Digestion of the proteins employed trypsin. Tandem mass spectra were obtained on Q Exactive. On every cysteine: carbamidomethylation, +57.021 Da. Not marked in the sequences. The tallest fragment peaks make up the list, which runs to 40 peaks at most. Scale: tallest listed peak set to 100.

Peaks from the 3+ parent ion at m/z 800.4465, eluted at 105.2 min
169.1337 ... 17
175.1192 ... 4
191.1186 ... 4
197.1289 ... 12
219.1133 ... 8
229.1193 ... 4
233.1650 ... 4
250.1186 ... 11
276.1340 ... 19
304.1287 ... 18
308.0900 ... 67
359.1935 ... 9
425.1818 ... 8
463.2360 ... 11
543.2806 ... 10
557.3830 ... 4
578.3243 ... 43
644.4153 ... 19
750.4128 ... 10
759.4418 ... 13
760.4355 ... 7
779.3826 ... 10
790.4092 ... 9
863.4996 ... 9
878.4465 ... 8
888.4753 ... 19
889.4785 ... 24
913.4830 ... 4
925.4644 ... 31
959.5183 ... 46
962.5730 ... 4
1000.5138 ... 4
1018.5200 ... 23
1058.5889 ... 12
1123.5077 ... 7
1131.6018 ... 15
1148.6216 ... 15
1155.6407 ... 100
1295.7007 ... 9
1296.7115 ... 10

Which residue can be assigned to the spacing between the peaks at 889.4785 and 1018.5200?
Subtraction gives 129.0415, which matches the residue mass of glutamate (E) (129.0426).

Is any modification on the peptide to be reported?
The answer is no.

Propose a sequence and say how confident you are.
- AFIQTTQVELLPVAEDSGLVLR | almost certain

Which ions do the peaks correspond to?
1155.6407 (y11) | 959.5183 (y9) | 578.3243 (y11^2) | 889.4785 (b8) | 1018.5200 (b9) | 644.4153 (y6) | 888.4753 (y8) | 169.1337 (int. PV-CO) | 1131.6018 (b10) | 759.4418 (y7) | 1058.5889 (y10) | 197.1289 (int. PV) | 790.4092 (b7) | 219.1133 (b2) | 557.3830 (y5) | 175.1192 (y1) | 1000.5138 (b9-H2O) | 229.1193 (int. VE) | 191.1186 (a2)